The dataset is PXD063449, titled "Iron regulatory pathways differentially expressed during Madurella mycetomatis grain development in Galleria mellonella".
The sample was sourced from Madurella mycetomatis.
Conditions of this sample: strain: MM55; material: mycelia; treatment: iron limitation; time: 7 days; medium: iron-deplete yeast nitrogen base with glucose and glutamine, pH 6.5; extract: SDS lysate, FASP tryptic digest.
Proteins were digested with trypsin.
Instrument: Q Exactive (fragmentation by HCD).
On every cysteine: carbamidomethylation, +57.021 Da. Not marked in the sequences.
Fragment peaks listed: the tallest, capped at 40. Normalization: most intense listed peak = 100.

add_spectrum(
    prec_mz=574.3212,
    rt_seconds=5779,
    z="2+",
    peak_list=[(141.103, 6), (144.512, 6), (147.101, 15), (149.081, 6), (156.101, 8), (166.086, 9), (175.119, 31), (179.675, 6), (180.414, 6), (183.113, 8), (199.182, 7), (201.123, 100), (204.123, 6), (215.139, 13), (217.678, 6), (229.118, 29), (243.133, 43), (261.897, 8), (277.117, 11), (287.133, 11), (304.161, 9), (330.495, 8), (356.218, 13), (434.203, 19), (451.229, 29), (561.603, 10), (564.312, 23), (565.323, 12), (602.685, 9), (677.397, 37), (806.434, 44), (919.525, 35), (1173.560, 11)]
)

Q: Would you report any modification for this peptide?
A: No modification to report.

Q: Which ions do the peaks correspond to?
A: 175.12 (y1); 201.12 (a2); 215.14 (internal LE-CO); 229.12 (b2); 243.13 (internal LE); 277.12 (internal FE); 287.13 (y2-NH3); 304.16 (y2); 356.22 (internal ILE); 434.20 (y3-NH3); 451.23 (y3); 564.31 (y4); 677.40 (y5); 806.43 (y6); 919.53 (y7)

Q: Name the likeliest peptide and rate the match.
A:
- DILELIFER [very strong, 99%]

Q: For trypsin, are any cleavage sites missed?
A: There are none.

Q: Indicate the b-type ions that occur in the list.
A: b2.

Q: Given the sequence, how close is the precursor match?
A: theoretical_mz=574.3215; error=-0.5 ppm.